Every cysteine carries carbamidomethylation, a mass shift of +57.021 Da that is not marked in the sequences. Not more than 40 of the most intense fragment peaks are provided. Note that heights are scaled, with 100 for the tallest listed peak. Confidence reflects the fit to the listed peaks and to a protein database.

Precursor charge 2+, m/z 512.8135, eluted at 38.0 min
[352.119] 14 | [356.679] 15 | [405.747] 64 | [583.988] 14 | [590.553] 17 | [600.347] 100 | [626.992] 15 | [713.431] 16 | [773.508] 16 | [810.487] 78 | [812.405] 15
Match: ITPIQK(+72.02)PR
Reliability: toss-up
Neutral mass: 1023.612 Da
Interpreted peaks:
[352.119] 14 ? | [356.679] 15 ? | [405.747] 64 y6++ | [583.988] 14 ? | [590.553] 17 ? | [600.347] 100 y4 | [626.992] 15 ? | [713.431] 16 y5 | [773.508] 16 ? | [810.487] 78 y6 | [812.405] 15 ?

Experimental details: The sample was taken from Homo sapiens. Recorded for this sample: strain: HepG2; material: cells; health: hepatoblastoma; genotype: wild type; extract: lysine lactylation peptide enrichment (pan anti-Kla). enzyme=trypsin. Fragmentation by HCD; spectra measured on Q Exactive HF.